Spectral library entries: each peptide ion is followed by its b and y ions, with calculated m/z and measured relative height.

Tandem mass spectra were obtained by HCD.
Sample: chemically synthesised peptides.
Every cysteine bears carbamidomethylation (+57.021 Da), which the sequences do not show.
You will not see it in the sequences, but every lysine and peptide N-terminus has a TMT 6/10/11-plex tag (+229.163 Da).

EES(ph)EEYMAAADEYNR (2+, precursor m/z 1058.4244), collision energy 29
175.1190,250 = y1
289.1619,70 = y2
359.2128,350 = b1
452.2252,260 = y3
488.2554,370 = b2
581.2678,999 = y4
696.2947,120 = y5
767.3318,130 = y6
838.3690,220 = y7
909.4061,270 = y8
913.3389,190 = b5
1040.4465,210 = y9
1076.4022,130 = b6
1203.5099,140 = y10
1207.4427,120 = b7
1278.4799,80 = b8
1332.5525,90 = y11
1461.5951,160 = y12

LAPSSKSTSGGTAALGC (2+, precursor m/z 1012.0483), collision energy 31
179.0485,40 = y1
236.0699,80 = y2
343.2543,210 = b1
349.1540,50 = y3
414.2914,340 = b2
420.1911,30 = y4
491.2282,20 = y5
615.8765,40 = b8^2
659.3926,50 = b9^2
685.4082,20 = b5
687.9033,30 = b10^2
716.4140,50 = b11^2
766.9379,200 = b12^2
802.4564,519 = b13^2
805.4063,30 = y15^2
837.9750,999 = b14^2
840.9249,30 = y16^2
894.5170,669 = b15^2
923.0277,320 = b16^2
1042.6661,20 = b6
1317.7778,30 = b9
1431.8208,20 = b11
1609.8053,90 = y15
1674.9426,20 = b14
1680.8424,40 = y16

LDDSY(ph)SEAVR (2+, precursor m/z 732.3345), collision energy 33
175.1190,999 = y1
274.1874,130 = y2
343.2543,350 = b1
345.2245,310 = y3
458.2812,509 = b2
561.2991,50 = y5
573.3082,669 = b3
660.3402,80 = b4
891.3608,480 = y7
903.3699,90 = b5
990.4019,90 = b6
1006.3878,310 = y8
1119.4445,230 = b7
1121.4147,180 = y9
1190.4816,320 = b8
1289.5500,310 = b9

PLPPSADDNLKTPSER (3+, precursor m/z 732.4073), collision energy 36
175.1190,460 = y1
304.1616,80 = y2
327.2230,20 = b1
440.3070,569 = b2
488.2463,120 = y4
587.3431,460 = y8^2
589.2940,70 = y5
644.8566,260 = y9^2
702.3701,40 = y10^2
781.4046,70 = y12^2
803.9639,90 = b11^2
829.9310,210 = y13^2
854.4877,100 = b12^2
878.4574,999 = y14^2
907.5087,110 = b7
934.9994,30 = y15^2
946.5519,70 = y6
1011.0514,160 = b15^2
1022.5356,160 = b8
1173.6790,60 = y8
1288.7058,70 = y9
1658.8547,50 = y13

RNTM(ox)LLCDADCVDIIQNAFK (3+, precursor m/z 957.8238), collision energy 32
376.2757,300 = y1
386.2713,30 = b1
418.7450,30 = y5^2
487.7864,30 = b6^2
500.3142,10 = b2
523.3442,370 = y2
567.8017,20 = b7^2
594.3813,290 = y3
625.3152,310 = b8^2
660.8337,40 = b9^2
708.4242,500 = y4
718.3472,320 = b10^2
748.3973,10 = b4
798.3625,190 = b11^2
836.4828,519 = y5
847.8967,80 = b12^2
861.4814,30 = b5
905.4102,999 = b13^2
949.5668,350 = y6
961.9522,310 = b14^2
974.5654,30 = b6
1018.4943,120 = b15^2
1062.6509,100 = y7
1082.5236,70 = b16^2
1139.5450,30 = b17^2
1175.0636,20 = b18^2
1177.6779,130 = y8
1249.6230,30 = b8
1276.7462,20 = y9
1435.6871,20 = b10
1436.7769,30 = y10

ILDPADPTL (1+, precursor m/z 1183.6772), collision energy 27
330.2024,40 = y3
343.2543,70 = b1
445.2293,10 = y4
456.3383,90 = b2
571.3653,789 = b3
613.3192,70 = y6
668.4180,10 = b4
728.3461,20 = y7
739.4551,70 = b5
841.4302,20 = y8
854.4821,999 = b6
951.5349,10 = b7
1052.5825,30 = b8

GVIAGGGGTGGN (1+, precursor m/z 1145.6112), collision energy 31
247.1037,20 = y3
287.1917,160 = b1
348.1514,30 = y4
386.2601,759 = b2
405.1729,20 = y5
462.1943,20 = y6
499.3441,999 = b3
519.2158,30 = y7
570.3813,939 = b4
576.2372,70 = y8
627.4027,390 = b5
647.2744,90 = y9
684.4242,310 = b6
741.4457,250 = b7
760.3584,50 = y10
798.4671,210 = b8
899.5148,250 = b9
956.5363,150 = b10
1013.5577,180 = b11

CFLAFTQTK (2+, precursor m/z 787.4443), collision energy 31
376.2757,470 = y1
390.2009,839 = b1
477.3234,470 = y2
537.2693,679 = b2
605.3820,400 = y3
650.3533,959 = b3
706.4297,749 = y4
721.3904,999 = b4
853.4981,819 = y5
868.4589,589 = b5
924.5352,929 = y6
969.5065,300 = b6
1037.6193,500 = y7
1097.5651,220 = b7
1184.6876,549 = y8
1198.6128,150 = b8

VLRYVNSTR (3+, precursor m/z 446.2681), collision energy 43
175.1190,999 = y1
276.1666,100 = y2
299.7155,350 = b3^2
329.2386,739 = b1
363.1987,210 = y3
381.2472,100 = b4^2
430.7814,110 = b5^2
442.3227,360 = b2
448.2408,40 = y7^2
477.2416,519 = y4
487.8029,190 = b6^2
504.7829,90 = y8^2
531.3189,50 = b7^2
576.3100,260 = y5
739.3734,230 = y6

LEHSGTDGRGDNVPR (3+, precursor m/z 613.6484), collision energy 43
175.1190,430 = y1
186.1237,160 = y3^2
272.1717,310 = y2
305.1815,200 = b3^2
343.2543,160 = b1
348.6975,70 = b4^2
371.2401,70 = y3
377.2083,80 = b5^2
435.7307,999 = y8^2
472.2969,509 = b2
485.2831,559 = y4
609.3558,110 = b3
615.7947,80 = y12^2
657.3315,250 = y6
677.8311,270 = b11^2
684.3242,100 = y13^2
696.3878,70 = b4
734.8525,310 = b12^2
753.4092,60 = b5
832.9131,80 = b14^2
854.4570,210 = b6
969.4839,160 = b7

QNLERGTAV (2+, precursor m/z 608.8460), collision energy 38
118.0863,166 = y1
189.1234,500 = y2
358.2288,666 = b1
435.7534,833 = b5^2
472.2717,666 = b2
503.2936,500 = y5
514.7880,333 = b7^2
550.3065,666 = b8^2
585.3558,833 = b3
714.3984,999 = b4
745.4203,166 = y7
859.4632,666 = y8

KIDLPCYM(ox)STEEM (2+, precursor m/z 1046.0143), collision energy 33
150.0583,80 = y1
279.1009,40 = y2
408.1435,20 = y3
509.1912,10 = y4
587.4281,210 = b1
593.3569,390 = b6^2
596.2232,10 = y5
674.8886,500 = b7^2
700.5121,100 = b2
748.4063,360 = b8^2
791.9223,160 = b9^2
815.5391,999 = b3
842.4462,70 = b10^2
906.9675,120 = b11^2
928.6232,480 = b4
971.4888,110 = b12^2
1025.6759,20 = b5
1163.4054,40 = y9
1185.7065,90 = b6
1276.4894,20 = y10
1348.7699,90 = b7
1495.8053,20 = b8

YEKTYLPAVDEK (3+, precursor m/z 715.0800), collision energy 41
376.2757,530 = y1
393.2336,173 = b1
440.2707,148 = b3^2
444.2554,62 = y6^2
490.7945,604 = b4^2
505.3183,888 = y2
522.2761,259 = b2
572.3262,999 = b5^2
620.3453,469 = y3
628.8682,432 = b6^2
677.3946,62 = b7^2
712.9131,99 = b8^2
719.4137,271 = y4
762.4473,37 = b9^2
790.4508,197 = y5
819.9608,49 = b10^2
876.0032,25 = y11^2
879.5340,62 = b3
887.5035,592 = y6
980.5817,86 = b4
1000.5876,86 = y7
1143.6450,99 = b5
1256.7291,99 = b6

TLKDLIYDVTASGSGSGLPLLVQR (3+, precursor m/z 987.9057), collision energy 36
175.1190,50 = y1
303.1775,40 = y2
331.2179,20 = b1
363.2371,10 = y6^2
401.2836,20 = b3^2
402.2459,40 = y3
444.3019,10 = b2
458.7970,390 = b4^2
515.3300,250 = y4
571.8811,260 = b6^2
628.4141,10 = y5
653.4128,120 = b7^2
710.9262,999 = b8^2
725.4669,230 = y6
760.4604,270 = b9^2
810.9843,190 = b10^2
838.5509,20 = y7
846.5028,80 = b11^2
890.0189,60 = b12^2
895.5724,70 = y8
916.5868,50 = b4
918.5296,20 = b13^2
962.0456,30 = b14^2
982.6044,50 = y9
990.5563,10 = b15^2
1029.6709,40 = b5
1034.0724,20 = b16^2
1039.6259,110 = y10
1062.5831,40 = b17^2
1119.1251,30 = b18^2
1126.6578,80 = y11
1142.7549,50 = b6
1183.6793,170 = y12
1270.7114,220 = y13
1305.8182,20 = b7
1341.7485,140 = y14
1394.2991,10 = b23^2
1420.8452,50 = b8
1442.7961,130 = y15
1519.9136,20 = b9
1541.8646,60 = y16
1656.8915,30 = y17
1819.9548,20 = y18